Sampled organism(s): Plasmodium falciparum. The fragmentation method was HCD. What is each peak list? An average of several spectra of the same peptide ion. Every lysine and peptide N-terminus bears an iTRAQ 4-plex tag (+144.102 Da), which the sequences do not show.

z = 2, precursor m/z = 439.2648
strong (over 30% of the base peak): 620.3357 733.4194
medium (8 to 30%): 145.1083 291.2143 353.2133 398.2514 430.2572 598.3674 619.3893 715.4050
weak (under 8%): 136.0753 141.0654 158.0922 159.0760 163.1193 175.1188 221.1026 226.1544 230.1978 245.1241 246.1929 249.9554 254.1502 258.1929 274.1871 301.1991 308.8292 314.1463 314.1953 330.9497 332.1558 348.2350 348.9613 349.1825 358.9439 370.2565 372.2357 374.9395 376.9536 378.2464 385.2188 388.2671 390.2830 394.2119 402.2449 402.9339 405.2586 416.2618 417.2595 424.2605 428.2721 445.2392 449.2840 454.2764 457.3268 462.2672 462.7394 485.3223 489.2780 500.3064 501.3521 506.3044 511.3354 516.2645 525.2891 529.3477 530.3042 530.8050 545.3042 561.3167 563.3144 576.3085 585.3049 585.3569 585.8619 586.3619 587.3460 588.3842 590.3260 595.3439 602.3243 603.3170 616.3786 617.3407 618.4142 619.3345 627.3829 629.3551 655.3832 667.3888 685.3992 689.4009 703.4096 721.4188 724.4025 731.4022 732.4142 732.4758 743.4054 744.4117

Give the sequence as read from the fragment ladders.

Taking the precursor at m/z 439.2648 with its charge of 2+, we get a neutral mass of 876.515 Da.

Here is the y series, read from the C-terminus and starting from water plus a proton (19.018):
y1 175.1188: +156.1010 = R
y3 349.1825: +174.0637 = perhaps A + C, or S + S (order unknown)
y4 462.2672: +113.0847 = L/I
y5 563.3144: +101.0472 = T
y6 620.3357: +57.0213 = G
MH+ - last y ion: 257.19 = L/I with the terminal +144.10

b ladder from the N-terminus, baseline proton = 1.007:
b1 258.1929: +257.1856 = L/I with the terminal +144.10
b3 416.2618: +158.0689 = perhaps A + S, or G + T (order unknown)
b4 529.3477: +113.0859 = L/I
b5 616.3786: +87.0309 = S
b6 703.4096: +87.0310 = S
Subtracting water and the last b ion from MH+: 156.10 = R

LGTLSSR matches; calculated mass 876.515 Da. Caveat: nothing in these steps tells L from I.

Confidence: 99%
Matched peaks: int. GT-H2O (141.0654), cleaved tag (145.1083), y1-NH3+ (158.0922), int. GT (159.0760), y1+ (175.1188), a1+ (230.1978), y2-NH3+ (245.1241), b1+ (258.1929), y3-NH3+ (332.1558), y3+ (349.1825), a3+ (388.2671), b3-H2O+ (398.2514), b3+ (416.2618), p-H2O++ (430.2572), y4-NH3+ (445.2392), y4+ (462.2672), a4+ (501.3521), b4-H2O+ (511.3354), b4+ (529.3477), y5-H2O+ (545.3042), y5+ (563.3144), a5+ (588.3842), b5-H2O+ (598.3674), y6-H2O+ (602.3243), b5+ (616.3786), y6+ (620.3357), b6-H2O+ (685.3992), b6+ (703.4096)